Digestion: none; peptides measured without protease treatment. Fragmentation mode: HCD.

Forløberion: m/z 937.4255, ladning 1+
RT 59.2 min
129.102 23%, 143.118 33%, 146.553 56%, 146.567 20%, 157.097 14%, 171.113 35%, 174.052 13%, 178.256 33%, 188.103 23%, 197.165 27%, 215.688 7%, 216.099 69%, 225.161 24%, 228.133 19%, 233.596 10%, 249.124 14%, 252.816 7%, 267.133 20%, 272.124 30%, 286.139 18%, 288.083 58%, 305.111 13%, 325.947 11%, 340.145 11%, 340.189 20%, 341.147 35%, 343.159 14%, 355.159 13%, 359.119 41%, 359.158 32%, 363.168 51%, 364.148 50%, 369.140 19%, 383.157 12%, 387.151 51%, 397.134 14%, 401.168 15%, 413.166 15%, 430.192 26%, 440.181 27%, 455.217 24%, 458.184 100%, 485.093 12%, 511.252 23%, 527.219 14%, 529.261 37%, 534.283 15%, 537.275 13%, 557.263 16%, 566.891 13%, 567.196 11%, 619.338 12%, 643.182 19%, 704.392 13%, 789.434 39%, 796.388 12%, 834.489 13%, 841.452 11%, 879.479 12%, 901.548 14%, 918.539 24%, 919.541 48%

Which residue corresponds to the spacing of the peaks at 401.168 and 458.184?
A difference of 57.016 is observed; it matches glycine (G), residue mass 57.021.

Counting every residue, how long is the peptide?
It contains 9 residues.

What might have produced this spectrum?
AVDDGVNTF
ID confidence: firm

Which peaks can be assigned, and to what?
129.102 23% [unknown], 143.118 33% [a2], 146.553 56% [unknown], 146.567 20% [unknown], 157.097 14% [unknown], 171.113 35% [b2], 174.052 13% [unknown], 178.256 33% [unknown], 188.103 23% [unknown], 197.165 27% [unknown], 215.688 7% [unknown], 216.099 69% [unknown], 225.161 24% [unknown], 228.133 19% [unknown], 233.596 10% [unknown], 249.124 14% [y2-H2O], 252.816 7% [unknown], 267.133 20% [y2], 272.124 30% [unknown], 286.139 18% [b3], 288.083 58% [unknown], 305.111 13% [unknown], 325.947 11% [unknown], 340.145 11% [unknown], 340.189 20% [unknown], 341.147 35% [unknown], 343.159 14% [unknown], 355.159 13% [unknown], 359.119 41% [unknown], 359.158 32% [unknown], 363.168 51% [y3-H2O], 364.148 50% [unknown], 369.140 19% [unknown], 383.157 12% [b4-H2O], 387.151 51% [unknown], 397.134 14% [unknown], 401.168 15% [b4], 413.166 15% [unknown], 430.192 26% [a5], 440.181 27% [b5-H2O], 455.217 24% [unknown], 458.184 100% [b5], 485.093 12% [unknown], 511.252 23% [unknown], 527.219 14% [unknown], 529.261 37% [a6], 534.283 15% [unknown], 537.275 13% [y5], 557.263 16% [b6], 566.891 13% [unknown], 567.196 11% [unknown], 619.338 12% [unknown], 643.182 19% [unknown], 704.392 13% [unknown], 789.434 39% [unknown], 796.388 12% [unknown], 834.489 13% [unknown], 841.452 11% [unknown], 879.479 12% [unknown], 901.548 14% [unknown], 918.539 24% [unknown], 919.541 48% [unknown]

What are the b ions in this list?
b2, b3, b4, b5 and b6.

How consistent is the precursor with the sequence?
Calculated m/z: 937.4262; error: -0.7 ppm.

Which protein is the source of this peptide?
T-complex protein 1 subunit theta (CCT8, P50990), residues 391 to 399.